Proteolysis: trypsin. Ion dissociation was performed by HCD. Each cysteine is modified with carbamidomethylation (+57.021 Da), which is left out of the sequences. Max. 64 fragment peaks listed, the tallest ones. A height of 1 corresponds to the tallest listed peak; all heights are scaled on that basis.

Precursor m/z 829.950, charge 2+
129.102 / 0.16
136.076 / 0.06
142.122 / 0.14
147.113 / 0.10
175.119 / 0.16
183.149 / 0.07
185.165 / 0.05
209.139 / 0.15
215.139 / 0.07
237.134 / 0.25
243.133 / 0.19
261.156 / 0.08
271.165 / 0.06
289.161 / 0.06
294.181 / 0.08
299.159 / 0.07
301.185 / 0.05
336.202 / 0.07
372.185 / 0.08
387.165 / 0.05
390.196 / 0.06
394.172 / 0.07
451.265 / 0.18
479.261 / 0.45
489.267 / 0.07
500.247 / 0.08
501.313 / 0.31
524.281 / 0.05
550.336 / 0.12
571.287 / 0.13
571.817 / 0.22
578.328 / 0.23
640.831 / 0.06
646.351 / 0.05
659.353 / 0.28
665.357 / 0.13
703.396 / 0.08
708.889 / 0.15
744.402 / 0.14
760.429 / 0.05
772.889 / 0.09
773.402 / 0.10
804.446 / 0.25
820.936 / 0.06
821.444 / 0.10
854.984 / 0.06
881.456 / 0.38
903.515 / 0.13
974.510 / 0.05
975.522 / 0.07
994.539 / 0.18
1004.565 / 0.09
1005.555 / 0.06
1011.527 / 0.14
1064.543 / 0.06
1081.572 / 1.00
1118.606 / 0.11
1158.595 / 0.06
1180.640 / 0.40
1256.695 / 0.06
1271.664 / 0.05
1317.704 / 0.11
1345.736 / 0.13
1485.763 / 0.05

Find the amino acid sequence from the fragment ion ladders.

The 2+ precursor at m/z 829.950 corresponds to a neutral mass of 1657.885 Da.

Beginning at water plus a proton (19.018), read the y ions from the C-terminus:
y1 175.119: +156.101 = R
y2 289.161: +114.042 = N
y4 501.313: +212.152 = maybe L/I + V; order not shown
y6 744.402: +243.089 = maybe D + Q, or E + N, or G + W; order not shown
y7 881.456: +137.054 = H
y8 994.539: +113.083 = L/I
y9 1081.572: +87.033 = S
y10 1180.640: +99.068 = V
y11 1317.704: +137.064 = H
Difference between MH+ and the last y ion: 341.19 = an unassigned stretch

Beginning at a proton (1.007), read the b ions from the N-terminus:
b2 243.133: +242.126 = maybe E + L/I, or K + N; order not shown
b4 479.261: +236.128 = maybe H + V; order not shown
b5 578.328: +99.067 = V
b6 665.357: +87.029 = S
b? 1158.595: +493.238 = an unassigned stretch
b? 1271.664: +113.069 = L/I
Subtract the last b ion from the whole peptide (MH+, less water): 369.22 = an unassigned stretch

The complement of y 1317.704 lies 99.06 from b 243.133: V
The complement of y 289.161 lies 99.08 from b 1271.664: V

These steps get as far as (242.126 Da)VHVSLH(243.089 Da)LVNR, leaving the gaps open. Any L could be I.

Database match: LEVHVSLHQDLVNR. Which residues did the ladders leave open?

LE accounts for the 242.126 gap (calc. 242.127).
QD accounts for the 243.089 gap (calc. 243.086).
Peptide mass: 1657.890 Da (calculated).

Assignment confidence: almost certain
Peaks accounted for: 175.119 [y1]; 209.139 [int(VH-CO)]; 215.139 [a2]; 237.134 [int(VH)]; 243.133 [b2]; 289.161 [y2]; 336.202 [int(VHV)]; 451.265 [a4]; 479.261 [b4]; 501.313 [y4]; 550.336 [a5]; 571.287 [b10-NH3^2]; 578.328 [b5]; 659.353 [y11^2]; 665.357 [b6]; 708.889 [y12^2]; 744.402 [y6]; 760.429 [b7-H2O]; 773.402 [y13^2]; 820.936 [precursor-H2O^2]; 821.444 [precursor-NH3^2]; 881.456 [y7]; 994.539 [y8]; 1064.543 [y9-NH3]; 1081.572 [y9]; 1158.595 [b10]; 1180.640 [y10]; 1271.664 [b11]; 1317.704 [y11]